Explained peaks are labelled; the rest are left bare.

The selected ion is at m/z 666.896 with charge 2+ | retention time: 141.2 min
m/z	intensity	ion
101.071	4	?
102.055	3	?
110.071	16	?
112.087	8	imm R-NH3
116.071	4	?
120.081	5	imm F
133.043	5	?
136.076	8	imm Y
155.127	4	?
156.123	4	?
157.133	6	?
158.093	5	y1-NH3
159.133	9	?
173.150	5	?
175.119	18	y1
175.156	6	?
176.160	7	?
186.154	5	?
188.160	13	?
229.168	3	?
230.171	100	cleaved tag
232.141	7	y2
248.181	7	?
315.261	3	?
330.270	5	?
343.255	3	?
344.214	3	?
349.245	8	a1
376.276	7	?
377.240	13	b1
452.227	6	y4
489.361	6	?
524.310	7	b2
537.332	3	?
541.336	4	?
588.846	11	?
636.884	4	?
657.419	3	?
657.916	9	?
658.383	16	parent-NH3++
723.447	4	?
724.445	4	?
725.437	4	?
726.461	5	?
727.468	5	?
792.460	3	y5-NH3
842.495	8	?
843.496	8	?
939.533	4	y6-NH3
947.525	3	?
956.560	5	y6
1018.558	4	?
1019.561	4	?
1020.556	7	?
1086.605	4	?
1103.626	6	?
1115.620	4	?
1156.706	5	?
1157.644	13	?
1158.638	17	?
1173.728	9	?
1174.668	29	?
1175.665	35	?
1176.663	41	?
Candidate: [TMT6plex]-FFK[TMT6plex]GYGR, very likely
Modifications: a TMT 6/10/11-plex tag on the N-terminus and a TMT 6/10/11-plex tag on K3 | Calculated monoisotopic mass: 1331.7756 Da | Share of listed intensity explained: 36% | Protein's organism: Mus musculus | Measured neutral mass: 1331.777 Da | Residues whose order the peaks leave open: G4-Y5

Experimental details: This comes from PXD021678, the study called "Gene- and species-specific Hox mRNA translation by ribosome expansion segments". The sample derives from Mus musculus. Peptides were produced with trypsin as the protease. Note that the data were acquired on LTQ Orbitrap Elite with HCD fragmentation.